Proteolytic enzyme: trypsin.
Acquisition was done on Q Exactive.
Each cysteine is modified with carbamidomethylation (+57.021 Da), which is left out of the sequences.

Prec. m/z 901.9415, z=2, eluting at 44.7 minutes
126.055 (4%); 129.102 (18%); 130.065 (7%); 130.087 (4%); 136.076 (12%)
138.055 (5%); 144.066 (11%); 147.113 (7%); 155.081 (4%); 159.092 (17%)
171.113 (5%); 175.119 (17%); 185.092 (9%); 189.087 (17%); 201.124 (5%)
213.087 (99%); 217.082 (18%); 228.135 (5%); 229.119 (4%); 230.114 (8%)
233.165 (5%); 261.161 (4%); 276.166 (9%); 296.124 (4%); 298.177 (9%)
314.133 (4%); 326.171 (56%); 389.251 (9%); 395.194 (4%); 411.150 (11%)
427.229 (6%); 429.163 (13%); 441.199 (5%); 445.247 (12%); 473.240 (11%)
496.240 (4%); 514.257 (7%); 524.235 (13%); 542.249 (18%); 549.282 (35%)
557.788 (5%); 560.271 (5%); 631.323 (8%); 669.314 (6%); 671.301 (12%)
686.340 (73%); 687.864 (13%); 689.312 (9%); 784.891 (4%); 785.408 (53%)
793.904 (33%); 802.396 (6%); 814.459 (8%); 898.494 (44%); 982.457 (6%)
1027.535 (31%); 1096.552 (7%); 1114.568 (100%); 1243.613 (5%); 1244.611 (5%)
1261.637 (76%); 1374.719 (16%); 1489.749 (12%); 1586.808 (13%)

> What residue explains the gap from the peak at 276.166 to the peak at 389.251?
The difference is 113.085, which corresponds to leucine or isoleucine (L/I), residue mass 113.084.

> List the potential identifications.
DTPDLFSELVHCLTR
Probability correct: 99%

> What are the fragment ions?
y(9)	1114.568
internal PD	213.087
y(10)	1261.637
y(5)	686.340
internal PDL	326.171
y(6)	785.408
y(7)	898.494
y(4)	549.282
y(13)(2+)	793.904
y(8)	1027.535
b(2)	217.082
b(5)	542.249
y(1)	175.119
a(2)	189.087
y(11)	1374.719
y(13)	1586.808
y(11)(2+)	687.864
b(5)-H2O	524.235
b(4)	429.163
b(6)-H2O	671.301
y(12)	1489.749
internal PDLF	473.240
b(4)-H2O	411.150
y(2)	276.166
internal PD-CO	185.092
y(3)	389.251
b(6)	689.312
y(10)(2+)	631.323
y(9)-H2O	1096.552
y(5)-NH3	669.314
y(10)-NH3	1244.611
internal LF-CO	233.165
internal PDLFS	560.271
internal DL-CO	201.124
y(9)(2+)	557.788
internal DL	229.119
internal LF	261.161
b(3)-H2O	296.124
b(3)	314.133

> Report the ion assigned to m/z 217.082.
The peak at m/z 217.082 is the ion b(2), which here means the first 2 residues (DT), charge 1+.

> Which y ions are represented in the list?
y1, y2, y3, y4, y5, y6, y7, y8, y9, y10, y11, y12 and y13.

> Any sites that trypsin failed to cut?
No missed cleavages.

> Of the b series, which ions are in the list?
b2, b3, b4, b5 and b6.